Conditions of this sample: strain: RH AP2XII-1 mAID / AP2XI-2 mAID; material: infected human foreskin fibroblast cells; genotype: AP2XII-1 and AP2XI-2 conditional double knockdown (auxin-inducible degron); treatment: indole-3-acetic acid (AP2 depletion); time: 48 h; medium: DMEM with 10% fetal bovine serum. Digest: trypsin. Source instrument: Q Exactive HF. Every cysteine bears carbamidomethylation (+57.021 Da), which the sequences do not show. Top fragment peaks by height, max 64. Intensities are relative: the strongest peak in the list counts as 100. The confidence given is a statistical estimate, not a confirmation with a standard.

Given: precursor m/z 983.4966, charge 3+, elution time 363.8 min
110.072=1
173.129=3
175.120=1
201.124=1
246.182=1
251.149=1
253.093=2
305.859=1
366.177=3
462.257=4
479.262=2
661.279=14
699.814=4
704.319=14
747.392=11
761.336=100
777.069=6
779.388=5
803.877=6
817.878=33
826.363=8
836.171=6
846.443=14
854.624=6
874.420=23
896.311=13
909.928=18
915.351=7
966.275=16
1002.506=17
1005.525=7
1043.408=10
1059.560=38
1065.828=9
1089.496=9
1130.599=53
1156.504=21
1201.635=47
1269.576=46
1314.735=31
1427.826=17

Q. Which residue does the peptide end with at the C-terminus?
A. Lysine, i.e. K.

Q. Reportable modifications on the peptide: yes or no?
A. Modifications to report: none.

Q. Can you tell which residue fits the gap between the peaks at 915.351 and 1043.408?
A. Subtraction gives 128.057, which matches the residue mass of glutamine (Q) (128.059).

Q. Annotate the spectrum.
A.
246.18 → y2 +VK
462.26 → y4 +SE
747.39 → y7 +GLD
846.44 → y8 +V
1059.56 → y11 +GGV
1130.60 → y12 +A
1201.64 → y13 +A
1314.74 → y14 +L
1427.83 → y15 +I
201.12 → b2 +TV
915.35 → b8
1043.41 → b9 +Q
1156.50 → b10 +L
1269.58 → b11 +L
761.34 → b13++ +HD
817.88 → b14++ +I
874.42 → b15++ +L
909.93 → b16++ +A
173.13 → a2
251.15 → internal LH
253.09 → internal HD
366.18 → internal LHD
479.26 → internal LLHD
110.07 → imm H

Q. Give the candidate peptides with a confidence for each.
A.
1. TVSEHDMDQLLHDILAAGGVVGLDSEVK	0.99

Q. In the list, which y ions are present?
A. y2, y4, y7, y8, y11, y12, y13, y14 and y15.

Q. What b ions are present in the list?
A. b2, b8, b9, b10, b11, b13, b14, b15 and b16.